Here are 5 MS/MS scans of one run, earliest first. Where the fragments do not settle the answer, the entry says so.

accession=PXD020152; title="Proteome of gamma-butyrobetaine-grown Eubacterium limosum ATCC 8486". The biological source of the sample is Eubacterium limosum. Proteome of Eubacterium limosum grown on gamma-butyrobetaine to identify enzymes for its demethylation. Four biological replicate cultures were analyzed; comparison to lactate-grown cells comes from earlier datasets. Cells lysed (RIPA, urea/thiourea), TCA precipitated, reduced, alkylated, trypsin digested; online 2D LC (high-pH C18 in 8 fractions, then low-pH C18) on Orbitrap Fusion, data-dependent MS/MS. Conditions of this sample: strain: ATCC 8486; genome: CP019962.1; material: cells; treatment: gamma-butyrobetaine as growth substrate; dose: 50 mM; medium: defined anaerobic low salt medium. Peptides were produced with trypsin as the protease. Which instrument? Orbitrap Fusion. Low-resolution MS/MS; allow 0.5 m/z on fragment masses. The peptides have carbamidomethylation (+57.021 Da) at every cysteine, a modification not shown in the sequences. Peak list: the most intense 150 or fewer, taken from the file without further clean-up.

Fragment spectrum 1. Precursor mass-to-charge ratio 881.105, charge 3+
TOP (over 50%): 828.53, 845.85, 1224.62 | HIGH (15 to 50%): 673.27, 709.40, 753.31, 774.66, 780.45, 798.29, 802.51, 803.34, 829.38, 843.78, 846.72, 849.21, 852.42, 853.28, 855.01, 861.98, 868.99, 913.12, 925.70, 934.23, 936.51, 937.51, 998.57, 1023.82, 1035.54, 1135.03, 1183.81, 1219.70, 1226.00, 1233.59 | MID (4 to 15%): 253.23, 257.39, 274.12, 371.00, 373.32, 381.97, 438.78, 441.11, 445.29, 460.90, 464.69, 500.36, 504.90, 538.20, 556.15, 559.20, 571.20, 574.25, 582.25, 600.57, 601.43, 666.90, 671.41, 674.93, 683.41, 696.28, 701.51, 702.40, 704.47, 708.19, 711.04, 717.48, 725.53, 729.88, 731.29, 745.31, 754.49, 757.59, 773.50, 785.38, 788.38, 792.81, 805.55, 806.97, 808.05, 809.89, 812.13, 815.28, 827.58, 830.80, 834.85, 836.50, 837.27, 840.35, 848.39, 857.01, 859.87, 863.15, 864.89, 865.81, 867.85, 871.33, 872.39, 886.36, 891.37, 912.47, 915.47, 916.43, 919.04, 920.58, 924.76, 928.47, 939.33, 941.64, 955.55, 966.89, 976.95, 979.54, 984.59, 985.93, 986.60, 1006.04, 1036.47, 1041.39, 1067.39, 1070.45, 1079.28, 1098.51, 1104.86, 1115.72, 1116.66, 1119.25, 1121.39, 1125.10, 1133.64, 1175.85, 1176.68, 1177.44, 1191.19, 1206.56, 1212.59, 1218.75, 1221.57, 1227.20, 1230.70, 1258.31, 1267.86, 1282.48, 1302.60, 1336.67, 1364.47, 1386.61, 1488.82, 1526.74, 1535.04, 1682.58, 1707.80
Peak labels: no ion series assigned
Proposed peptides: no reliable match

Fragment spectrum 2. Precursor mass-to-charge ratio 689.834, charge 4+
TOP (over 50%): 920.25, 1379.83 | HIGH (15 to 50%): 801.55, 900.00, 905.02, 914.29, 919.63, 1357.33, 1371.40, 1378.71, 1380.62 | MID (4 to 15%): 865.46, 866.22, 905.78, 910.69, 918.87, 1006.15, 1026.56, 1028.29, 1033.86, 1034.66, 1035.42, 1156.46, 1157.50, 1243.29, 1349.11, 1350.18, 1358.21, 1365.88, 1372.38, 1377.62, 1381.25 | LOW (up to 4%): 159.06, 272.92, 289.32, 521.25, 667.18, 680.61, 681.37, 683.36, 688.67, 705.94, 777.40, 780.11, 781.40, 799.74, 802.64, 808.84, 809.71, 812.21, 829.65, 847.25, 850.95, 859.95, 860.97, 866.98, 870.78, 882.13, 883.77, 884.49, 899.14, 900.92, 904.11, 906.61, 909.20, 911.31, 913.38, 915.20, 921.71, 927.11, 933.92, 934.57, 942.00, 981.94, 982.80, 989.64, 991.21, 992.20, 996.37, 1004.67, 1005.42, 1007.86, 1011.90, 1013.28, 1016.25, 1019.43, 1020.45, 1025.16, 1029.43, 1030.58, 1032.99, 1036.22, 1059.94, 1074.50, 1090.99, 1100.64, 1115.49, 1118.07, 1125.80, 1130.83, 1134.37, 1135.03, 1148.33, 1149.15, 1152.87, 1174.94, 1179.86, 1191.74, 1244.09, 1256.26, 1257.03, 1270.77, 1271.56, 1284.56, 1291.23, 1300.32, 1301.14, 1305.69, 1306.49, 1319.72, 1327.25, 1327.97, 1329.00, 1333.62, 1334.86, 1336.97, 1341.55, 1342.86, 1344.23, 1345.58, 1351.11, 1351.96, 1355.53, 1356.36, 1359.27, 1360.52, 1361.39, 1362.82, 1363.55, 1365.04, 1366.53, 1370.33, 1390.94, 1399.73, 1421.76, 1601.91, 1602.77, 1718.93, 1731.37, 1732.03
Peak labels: no ion series assigned
Proposed peptides: none found

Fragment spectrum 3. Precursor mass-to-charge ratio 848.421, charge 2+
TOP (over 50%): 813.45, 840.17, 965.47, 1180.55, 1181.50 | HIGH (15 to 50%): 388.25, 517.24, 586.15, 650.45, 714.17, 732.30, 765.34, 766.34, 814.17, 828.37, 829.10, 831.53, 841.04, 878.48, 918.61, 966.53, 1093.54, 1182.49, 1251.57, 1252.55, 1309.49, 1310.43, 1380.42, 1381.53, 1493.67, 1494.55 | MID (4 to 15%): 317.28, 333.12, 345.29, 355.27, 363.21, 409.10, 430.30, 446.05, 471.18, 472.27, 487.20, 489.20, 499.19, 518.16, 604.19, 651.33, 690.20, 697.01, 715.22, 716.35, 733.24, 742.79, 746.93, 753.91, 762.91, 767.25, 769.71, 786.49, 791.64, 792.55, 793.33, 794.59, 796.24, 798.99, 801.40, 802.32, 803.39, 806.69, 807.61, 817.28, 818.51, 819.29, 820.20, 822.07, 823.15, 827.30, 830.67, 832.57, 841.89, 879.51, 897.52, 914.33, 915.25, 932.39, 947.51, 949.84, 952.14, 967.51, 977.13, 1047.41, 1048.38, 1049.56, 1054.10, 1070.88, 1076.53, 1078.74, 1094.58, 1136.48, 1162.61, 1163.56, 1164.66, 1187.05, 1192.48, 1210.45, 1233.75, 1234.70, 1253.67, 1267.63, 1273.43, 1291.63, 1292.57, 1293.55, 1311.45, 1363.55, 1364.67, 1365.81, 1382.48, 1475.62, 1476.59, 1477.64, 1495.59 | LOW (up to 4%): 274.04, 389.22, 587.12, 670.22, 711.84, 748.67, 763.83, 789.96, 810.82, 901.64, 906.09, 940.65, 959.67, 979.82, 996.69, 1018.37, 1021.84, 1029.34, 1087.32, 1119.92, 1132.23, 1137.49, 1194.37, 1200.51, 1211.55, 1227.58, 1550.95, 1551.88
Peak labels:
ion	m/z
y3	317.28
y4	388.25
y5	487.20
y6	650.45
y7	765.34
y8	878.48
y9	965.47
y10	1093.54
y11	1180.55
y12	1251.57
y13	1364.67
y14²⁺	762.91
y15²⁺	791.64
y9-H2O	947.51
y10-NH3	1076.53
y11-H2O	1162.61
y11-NH3	1163.56
b5-NH3	499.19
b6-NH3	586.15
b7-NH3	714.17
b9-NH3	914.33
b10-NH3	1029.34
b11-NH3	1192.48
b14-NH3	1475.62
a10	1018.37
parent-NH3²⁺	840.17
y4 13C	389.22
b6-NH3 13C	587.12
y6 13C	651.33
y7 13C	766.34
y8 13C	879.51
b9-NH3 13C	915.25
y9 13C	966.53
y10 13C	1094.58
y11 13C	1181.50
y13 13C	1365.81
b14-NH3 13C	1476.59
Proposed peptides:
1) NGCLASQSIDYVALGK (almost certain, 99%)
Monoisotopic mass: 1694.8298 Da | Intensity explained: 42% | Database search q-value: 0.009

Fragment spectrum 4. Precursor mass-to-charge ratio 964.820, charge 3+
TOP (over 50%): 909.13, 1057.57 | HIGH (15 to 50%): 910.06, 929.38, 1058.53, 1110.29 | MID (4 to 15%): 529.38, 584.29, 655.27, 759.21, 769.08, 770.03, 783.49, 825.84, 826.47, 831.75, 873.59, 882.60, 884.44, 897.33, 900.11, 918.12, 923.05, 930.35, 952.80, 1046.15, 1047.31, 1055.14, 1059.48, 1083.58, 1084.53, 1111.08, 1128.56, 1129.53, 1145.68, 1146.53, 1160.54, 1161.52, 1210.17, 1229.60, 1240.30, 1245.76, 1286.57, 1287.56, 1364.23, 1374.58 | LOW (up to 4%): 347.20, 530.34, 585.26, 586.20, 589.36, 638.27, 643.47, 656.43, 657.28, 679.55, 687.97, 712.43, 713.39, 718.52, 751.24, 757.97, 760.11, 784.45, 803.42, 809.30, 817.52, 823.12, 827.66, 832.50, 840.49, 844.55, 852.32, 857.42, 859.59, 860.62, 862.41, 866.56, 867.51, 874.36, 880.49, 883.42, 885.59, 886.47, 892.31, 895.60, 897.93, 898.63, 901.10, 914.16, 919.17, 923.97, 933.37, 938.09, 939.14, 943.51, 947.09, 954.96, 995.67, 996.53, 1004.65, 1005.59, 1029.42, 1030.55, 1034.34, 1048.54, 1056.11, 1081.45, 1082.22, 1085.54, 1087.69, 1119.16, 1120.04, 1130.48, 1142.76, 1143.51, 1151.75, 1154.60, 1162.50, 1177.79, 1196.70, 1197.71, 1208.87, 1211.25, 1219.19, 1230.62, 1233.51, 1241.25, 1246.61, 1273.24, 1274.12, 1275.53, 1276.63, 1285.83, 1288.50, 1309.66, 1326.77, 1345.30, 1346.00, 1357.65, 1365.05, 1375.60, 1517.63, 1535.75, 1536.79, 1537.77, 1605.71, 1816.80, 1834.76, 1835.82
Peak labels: no ion series assigned
Proposed peptides: unknown

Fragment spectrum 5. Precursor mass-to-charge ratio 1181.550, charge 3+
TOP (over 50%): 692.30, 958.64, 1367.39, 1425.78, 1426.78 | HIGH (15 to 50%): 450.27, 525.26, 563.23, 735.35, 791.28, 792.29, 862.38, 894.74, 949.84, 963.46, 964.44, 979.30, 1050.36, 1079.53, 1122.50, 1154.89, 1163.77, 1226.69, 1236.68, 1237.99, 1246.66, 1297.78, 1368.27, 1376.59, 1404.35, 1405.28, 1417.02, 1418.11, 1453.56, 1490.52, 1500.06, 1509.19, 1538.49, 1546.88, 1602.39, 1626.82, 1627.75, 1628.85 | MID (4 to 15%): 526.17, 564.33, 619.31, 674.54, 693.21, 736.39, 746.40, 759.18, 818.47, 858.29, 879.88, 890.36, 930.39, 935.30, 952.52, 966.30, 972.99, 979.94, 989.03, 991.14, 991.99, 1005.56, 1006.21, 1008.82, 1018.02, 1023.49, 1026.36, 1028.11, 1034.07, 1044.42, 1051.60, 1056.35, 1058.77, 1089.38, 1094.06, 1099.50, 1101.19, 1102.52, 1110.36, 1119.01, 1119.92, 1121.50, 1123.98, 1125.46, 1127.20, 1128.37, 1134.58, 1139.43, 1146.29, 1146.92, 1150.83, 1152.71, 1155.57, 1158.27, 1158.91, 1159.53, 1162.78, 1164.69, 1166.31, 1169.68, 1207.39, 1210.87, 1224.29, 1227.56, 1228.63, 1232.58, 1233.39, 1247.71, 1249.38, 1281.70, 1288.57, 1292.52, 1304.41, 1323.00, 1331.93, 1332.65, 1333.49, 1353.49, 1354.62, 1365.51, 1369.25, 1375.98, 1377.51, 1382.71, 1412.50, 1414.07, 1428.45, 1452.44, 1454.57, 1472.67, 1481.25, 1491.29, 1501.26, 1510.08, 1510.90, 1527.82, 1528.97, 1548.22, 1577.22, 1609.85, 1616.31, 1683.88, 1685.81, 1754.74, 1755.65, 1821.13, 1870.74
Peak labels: no ion series assigned
Proposed peptides: unknown